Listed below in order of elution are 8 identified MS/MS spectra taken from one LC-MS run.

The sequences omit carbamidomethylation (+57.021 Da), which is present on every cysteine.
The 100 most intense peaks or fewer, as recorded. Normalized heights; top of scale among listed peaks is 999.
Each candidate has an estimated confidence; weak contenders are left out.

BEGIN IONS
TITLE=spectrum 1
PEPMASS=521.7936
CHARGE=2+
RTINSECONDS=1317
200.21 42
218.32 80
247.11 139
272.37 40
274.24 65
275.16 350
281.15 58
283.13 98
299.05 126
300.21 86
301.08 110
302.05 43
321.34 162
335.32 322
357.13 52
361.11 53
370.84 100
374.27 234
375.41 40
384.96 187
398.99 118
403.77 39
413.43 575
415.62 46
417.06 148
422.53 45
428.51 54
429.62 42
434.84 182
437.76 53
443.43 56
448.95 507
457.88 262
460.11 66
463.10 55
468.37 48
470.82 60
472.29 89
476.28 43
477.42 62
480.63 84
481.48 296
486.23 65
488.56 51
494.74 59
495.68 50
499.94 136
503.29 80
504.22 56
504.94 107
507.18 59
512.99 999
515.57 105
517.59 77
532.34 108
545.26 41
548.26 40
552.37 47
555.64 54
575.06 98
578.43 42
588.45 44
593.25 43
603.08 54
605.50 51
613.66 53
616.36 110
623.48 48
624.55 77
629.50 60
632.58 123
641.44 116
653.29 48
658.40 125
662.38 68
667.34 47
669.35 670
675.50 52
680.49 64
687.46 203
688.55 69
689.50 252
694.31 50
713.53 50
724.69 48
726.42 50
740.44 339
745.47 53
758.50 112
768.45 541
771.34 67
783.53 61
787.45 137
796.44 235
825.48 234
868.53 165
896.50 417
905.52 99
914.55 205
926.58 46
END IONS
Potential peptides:
#1 VREFHVGAK (high, 99%)
Measured neutral mass: 1041.573 Da
Annotation: 200.21 y2-H2O | 218.32 y2 | 275.16 y3 | 335.32 b5++ | 374.27 y4 | 375.41 y4 isotope | 413.43 b7++ | 448.95 b8++ | 472.29 y8++ | 512.99 prec-H2O++ | 532.34 b4 | 658.40 y6 | 669.35 b5 | 768.45 b6 | 787.45 y7 | 825.48 b7 | 868.53 a8 | 896.50 b8

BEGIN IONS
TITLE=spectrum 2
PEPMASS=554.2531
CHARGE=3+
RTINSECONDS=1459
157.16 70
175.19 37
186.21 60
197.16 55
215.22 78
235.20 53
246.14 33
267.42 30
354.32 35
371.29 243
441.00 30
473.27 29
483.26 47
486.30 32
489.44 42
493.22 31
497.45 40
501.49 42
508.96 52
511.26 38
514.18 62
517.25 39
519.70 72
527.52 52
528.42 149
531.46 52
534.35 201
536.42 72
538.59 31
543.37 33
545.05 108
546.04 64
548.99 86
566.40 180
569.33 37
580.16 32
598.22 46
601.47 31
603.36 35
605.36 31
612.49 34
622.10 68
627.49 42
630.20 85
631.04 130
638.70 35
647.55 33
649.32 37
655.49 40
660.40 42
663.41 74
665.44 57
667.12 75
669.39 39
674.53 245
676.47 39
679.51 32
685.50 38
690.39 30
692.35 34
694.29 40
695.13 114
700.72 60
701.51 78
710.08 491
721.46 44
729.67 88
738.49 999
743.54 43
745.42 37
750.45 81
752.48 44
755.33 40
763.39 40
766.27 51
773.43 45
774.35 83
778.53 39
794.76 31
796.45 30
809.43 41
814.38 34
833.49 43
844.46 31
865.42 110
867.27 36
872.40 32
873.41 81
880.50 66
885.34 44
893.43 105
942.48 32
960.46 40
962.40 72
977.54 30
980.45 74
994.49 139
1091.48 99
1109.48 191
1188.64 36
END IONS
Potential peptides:
#1 ELASEHEDSEYPVR (high, 99%)
Measured neutral mass: 1659.737 Da
Annotation: 157.16 y1-H2O | 175.19 y1 | 215.22 a2 | 371.29 y3 | 534.35 y4 | 566.40 y9++ | 631.04 y10++ | 649.32 b6-H2O | 663.41 y5 | 674.53 y11++ | 694.29 b12++ | 710.08 y12++ | 750.45 y6 | 796.45 b7 | 865.42 y7 | 893.43 b8-H2O | 980.45 b9-H2O | 994.49 y8 | 1109.48 b10-H2O

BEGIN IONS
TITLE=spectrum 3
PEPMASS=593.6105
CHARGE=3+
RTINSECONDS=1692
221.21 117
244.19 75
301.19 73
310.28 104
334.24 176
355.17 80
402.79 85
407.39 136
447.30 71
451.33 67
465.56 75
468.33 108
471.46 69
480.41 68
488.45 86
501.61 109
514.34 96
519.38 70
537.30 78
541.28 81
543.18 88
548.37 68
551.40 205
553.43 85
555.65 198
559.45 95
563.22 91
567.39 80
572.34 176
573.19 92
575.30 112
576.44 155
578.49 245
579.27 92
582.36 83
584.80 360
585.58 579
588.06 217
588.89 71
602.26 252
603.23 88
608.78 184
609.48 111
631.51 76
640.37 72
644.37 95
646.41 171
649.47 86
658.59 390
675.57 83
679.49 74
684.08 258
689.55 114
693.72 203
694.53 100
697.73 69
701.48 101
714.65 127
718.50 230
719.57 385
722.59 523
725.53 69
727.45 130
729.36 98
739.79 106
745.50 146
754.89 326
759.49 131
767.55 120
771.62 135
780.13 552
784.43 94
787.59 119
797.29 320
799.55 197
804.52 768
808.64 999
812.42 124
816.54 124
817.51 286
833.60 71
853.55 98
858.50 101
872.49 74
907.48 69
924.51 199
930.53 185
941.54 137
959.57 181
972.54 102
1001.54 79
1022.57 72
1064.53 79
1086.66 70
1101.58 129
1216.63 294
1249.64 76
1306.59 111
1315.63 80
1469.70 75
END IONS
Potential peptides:
#1 YGDGAVDCHPIGNLYK (high, 99%)
Measured neutral mass: 1777.810 Da
Annotation: 221.21 b2 | 310.28 y2 | 402.79 y7++ | 471.46 y8++ | 488.45 b9++ | 519.38 y4-H2O | 537.30 y4 | 551.40 y9++ | 563.22 b6 | 608.78 y10++ | 658.59 y11++ | 693.72 y12++ | 722.59 y13++ | 780.13 y14++ | 804.52 y7 | 808.64 y15++ | 941.54 y8 | 1101.58 y9 | 1216.63 y10 | 1315.63 y11 | 1469.70 b14

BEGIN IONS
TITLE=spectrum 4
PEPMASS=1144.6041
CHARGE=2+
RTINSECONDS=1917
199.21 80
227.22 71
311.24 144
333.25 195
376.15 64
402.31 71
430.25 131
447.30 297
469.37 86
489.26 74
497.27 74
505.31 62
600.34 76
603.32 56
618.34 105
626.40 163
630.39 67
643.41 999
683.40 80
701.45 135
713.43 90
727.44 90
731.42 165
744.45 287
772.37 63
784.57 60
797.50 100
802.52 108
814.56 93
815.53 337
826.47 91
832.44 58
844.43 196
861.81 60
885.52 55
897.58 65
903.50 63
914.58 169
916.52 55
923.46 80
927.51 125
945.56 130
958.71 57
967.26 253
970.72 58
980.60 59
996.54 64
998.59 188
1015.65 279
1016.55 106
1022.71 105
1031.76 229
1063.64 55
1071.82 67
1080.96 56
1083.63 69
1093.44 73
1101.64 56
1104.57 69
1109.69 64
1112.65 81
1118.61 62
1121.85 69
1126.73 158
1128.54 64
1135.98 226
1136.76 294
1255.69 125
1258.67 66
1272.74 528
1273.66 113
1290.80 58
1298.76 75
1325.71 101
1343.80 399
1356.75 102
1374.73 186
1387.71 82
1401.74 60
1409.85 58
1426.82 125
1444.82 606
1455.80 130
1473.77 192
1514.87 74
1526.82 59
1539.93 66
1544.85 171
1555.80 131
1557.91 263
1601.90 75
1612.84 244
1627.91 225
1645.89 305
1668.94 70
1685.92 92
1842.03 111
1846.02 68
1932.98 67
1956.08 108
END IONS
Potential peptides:
#1 LLESCQLTAKETVATPVNWK (high, 99%)
Measured neutral mass: 2287.194 Da
Annotation: 199.21 a2 | 227.22 b2 | 333.25 y2 | 430.25 y3-NH3 | 447.30 y3 | 603.32 b5 | 626.40 y5-NH3 | 643.41 y5 | 713.43 b6-H2O | 727.44 y6-NH3 | 731.42 b6 | 744.45 y6 | 797.50 y7-H2O | 815.53 y7 | 826.47 b7-H2O | 844.43 b7 | 897.58 y8-NH3 | 914.58 y8 | 923.46 y16++ | 927.51 b8-H2O | 945.56 b8 | 967.26 y17++ | 998.59 b9-H2O or y9-NH3 | 1015.65 y9 | 1016.55 b9 | 1022.71 y18-H2O++ | 1031.76 y18++ | 1126.73 b10-H2O or y10-H2O | 1135.98 prec-H2O++ | 1255.69 b11-H2O or y11-NH3 | 1272.74 y11 | 1325.71 y12-H2O | 1343.80 y12 | 1356.75 b12-H2O | 1374.73 b12 | 1426.82 y13-H2O | 1444.82 y13 | 1455.80 b13-H2O | 1473.77 b13 | 1526.82 b14-H2O | 1539.93 y14-H2O | 1544.85 b14 | 1557.91 y14 | 1627.91 b15-H2O | 1645.89 b15 | 1668.94 y15-NH3 | 1685.92 y15 | 1842.03 b17 | 1846.02 y16 | 1932.98 y17 | 1956.08 b18

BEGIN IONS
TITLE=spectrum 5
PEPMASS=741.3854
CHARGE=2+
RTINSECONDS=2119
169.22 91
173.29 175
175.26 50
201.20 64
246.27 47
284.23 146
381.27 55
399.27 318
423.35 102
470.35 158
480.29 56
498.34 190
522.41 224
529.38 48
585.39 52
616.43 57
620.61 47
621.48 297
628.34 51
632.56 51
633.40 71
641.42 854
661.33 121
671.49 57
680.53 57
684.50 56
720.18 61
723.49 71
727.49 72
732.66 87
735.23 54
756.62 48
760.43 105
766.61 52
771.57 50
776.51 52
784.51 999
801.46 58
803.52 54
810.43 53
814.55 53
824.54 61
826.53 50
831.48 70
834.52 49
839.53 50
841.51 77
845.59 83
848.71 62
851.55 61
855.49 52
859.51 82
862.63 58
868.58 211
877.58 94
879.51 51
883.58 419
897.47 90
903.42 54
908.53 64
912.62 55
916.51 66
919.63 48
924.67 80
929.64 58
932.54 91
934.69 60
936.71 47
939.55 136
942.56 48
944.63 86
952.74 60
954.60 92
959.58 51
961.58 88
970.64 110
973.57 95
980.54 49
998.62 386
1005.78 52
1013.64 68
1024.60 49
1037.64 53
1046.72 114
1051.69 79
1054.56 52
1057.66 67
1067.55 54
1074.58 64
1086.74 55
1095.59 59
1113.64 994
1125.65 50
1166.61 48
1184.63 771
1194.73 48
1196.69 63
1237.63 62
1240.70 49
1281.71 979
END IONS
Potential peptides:
#1 SIPADDVYVVTFR (high, 99%)
Measured neutral mass: 1480.756 Da
Annotation: 173.29 a2 | 175.26 y1 | 201.20 b2 | 423.35 y3 | 522.41 y4 | 621.48 y5 | 641.42 y11++ | 732.66 prec-H2O++ | 784.51 y6 | 883.58 y7 | 932.54 a9 | 942.56 b9-H2O | 980.54 y8-H2O | 998.62 y8 | 1095.59 y9-H2O | 1113.64 y9 | 1166.61 y10-H2O | 1184.63 y10 | 1281.71 y11

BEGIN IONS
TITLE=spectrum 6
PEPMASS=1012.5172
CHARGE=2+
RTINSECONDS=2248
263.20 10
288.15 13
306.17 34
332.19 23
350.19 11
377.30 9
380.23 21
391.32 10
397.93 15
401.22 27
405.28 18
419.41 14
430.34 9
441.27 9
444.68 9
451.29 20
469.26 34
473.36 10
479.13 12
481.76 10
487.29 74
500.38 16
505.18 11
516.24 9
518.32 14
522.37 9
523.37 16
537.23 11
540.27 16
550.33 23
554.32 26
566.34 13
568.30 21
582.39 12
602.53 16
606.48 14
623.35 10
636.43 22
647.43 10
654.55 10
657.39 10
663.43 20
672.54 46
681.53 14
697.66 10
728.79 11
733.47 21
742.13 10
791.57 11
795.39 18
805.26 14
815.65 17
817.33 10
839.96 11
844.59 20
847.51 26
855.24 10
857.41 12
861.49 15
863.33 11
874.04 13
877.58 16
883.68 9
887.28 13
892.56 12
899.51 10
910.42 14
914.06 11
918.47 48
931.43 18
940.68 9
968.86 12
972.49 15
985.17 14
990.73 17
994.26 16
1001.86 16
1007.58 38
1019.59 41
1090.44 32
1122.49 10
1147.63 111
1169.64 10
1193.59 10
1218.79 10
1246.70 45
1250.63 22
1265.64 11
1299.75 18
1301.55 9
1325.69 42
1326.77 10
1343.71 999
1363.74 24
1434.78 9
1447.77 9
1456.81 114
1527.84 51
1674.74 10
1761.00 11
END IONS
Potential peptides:
#1 VYSFALPVGATANMDGAAIR (high, 99%)
Measured neutral mass: 2023.020 Da
Annotation: 332.19 b3-H2O | 487.29 y5 | 550.33 b5-H2O | 568.30 b5 | 663.43 b6-H2O | 672.54 y14++ | 733.47 y7 | 847.51 y8 | 918.47 y9 | 1019.59 y10 | 1090.44 y11 | 1147.63 y12 | 1246.70 y13 | 1325.69 y14-H2O | 1326.77 y14-H2O isotope | 1343.71 y14 | 1456.81 y15 | 1527.84 y16

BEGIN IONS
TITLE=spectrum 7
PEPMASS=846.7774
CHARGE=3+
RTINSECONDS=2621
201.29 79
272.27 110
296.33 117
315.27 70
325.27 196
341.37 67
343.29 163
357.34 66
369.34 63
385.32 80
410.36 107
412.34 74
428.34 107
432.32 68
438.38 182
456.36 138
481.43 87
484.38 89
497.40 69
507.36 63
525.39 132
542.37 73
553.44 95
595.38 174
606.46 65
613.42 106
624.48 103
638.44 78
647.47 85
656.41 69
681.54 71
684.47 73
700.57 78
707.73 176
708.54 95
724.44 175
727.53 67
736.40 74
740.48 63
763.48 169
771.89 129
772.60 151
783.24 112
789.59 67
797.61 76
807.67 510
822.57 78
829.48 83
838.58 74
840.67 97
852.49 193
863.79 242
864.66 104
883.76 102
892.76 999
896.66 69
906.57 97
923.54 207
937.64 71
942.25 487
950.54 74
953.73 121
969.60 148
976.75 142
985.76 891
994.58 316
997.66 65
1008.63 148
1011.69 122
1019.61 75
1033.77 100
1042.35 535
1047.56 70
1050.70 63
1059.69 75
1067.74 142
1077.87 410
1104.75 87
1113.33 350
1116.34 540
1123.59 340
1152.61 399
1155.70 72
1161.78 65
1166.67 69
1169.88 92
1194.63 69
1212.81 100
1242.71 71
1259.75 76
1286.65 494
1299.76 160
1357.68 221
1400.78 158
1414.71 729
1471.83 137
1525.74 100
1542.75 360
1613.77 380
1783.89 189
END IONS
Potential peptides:
#1 ISIAALSVGLAQGAYEAAKEYAGER (high, 99%)
Measured neutral mass: 2537.310 Da
Annotation: 201.29 b2 | 296.33 b3-H2O | 343.29 y3-H2O | 357.34 a4 | 385.32 b4 | 428.34 a5 | 432.32 y4 | 438.38 b5-H2O | 456.36 b5 | 595.38 y5 | 638.44 b7-H2O | 656.41 b7 | 724.44 y6 | 727.53 a8 | 771.89 y14++ | 807.67 y15++ | 852.49 y7 | 863.79 y16++ | 892.76 y17++ | 906.57 y8-NH3 | 923.54 y8 | 942.25 y18++ | 976.75 y19-H2O++ | 985.76 y19++ | 994.58 y9 | 1042.35 y20++ | 1077.87 y21++ | 1113.33 y22++ | 1123.59 y10 | 1169.88 y23++ | 1286.65 y11 | 1357.68 y12 | 1414.71 y13 | 1525.74 y14-NH3 | 1542.75 y14 | 1613.77 y15 | 1783.89 y17

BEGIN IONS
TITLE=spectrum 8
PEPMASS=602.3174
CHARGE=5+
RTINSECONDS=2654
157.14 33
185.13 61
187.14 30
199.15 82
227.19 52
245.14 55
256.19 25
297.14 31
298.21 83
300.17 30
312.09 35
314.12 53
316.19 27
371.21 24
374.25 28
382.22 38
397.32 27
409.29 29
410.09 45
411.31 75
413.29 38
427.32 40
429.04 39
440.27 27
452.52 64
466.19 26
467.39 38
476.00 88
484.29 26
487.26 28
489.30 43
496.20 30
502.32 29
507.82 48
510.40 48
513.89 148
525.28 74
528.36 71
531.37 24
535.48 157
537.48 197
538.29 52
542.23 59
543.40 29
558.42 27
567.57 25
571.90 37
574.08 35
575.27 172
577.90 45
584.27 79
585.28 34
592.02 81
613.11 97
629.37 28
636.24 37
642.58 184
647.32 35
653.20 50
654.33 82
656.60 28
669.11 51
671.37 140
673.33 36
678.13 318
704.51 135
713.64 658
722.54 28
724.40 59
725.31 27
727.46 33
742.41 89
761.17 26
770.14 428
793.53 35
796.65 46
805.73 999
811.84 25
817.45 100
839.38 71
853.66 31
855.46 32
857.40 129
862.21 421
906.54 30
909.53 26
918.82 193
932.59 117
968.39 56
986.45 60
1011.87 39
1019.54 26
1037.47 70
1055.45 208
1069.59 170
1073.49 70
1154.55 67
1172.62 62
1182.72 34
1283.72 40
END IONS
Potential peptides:
#1 QQGLDEADESVIIALAATLHDIGHVVHR (high, 99%)
Measured neutral mass: 3006.551 Da
Annotation: 297.14 b3-NH3 | 314.12 b3 | 411.31 y3 | 427.32 b4 | 510.40 y4 | 513.89 y14+++ | 525.28 b5-NH3 | 535.48 y9++ | 537.48 y15+++ or b10++ | 542.23 b5 | 575.27 y16+++ | 592.02 y10++ | 613.11 y17+++ | 642.58 y11++ | 654.33 b6-NH3 | 671.37 b6 | 678.13 y12++ | 704.51 y6 | 713.64 y13++ | 724.40 b7-H2O | 725.31 b7-H2O isotope | 742.41 b7 | 770.14 y14++ | 805.73 y15++ | 817.45 y7 | 839.38 b8-H2O | 857.40 b8 | 862.21 y16++ | 918.82 y17++ | 932.59 y8 | 986.45 b9 | 1055.45 b10-H2O | 1069.59 y9 | 1073.49 b10 | 1154.55 b11-H2O | 1172.62 b11 | 1182.72 y10 | 1283.72 y11

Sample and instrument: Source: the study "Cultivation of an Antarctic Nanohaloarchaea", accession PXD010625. Recorded for this sample: run type: fraction series; organism: Candidatus Nanohaloarchaeum antarcticus with Halorubrum lacusprofundi (enrichment co-culture); material: cells (whole cell protein extract); extract: SDS-PAGE gel slice, in-gel trypsin digest; fraction: gel slice below 52 kDa. Cleavage enzyme: trypsin. Acquired on Orbitrap Fusion Lumos. Fragments were measured at unit resolution, so match them within 0.5 m/z.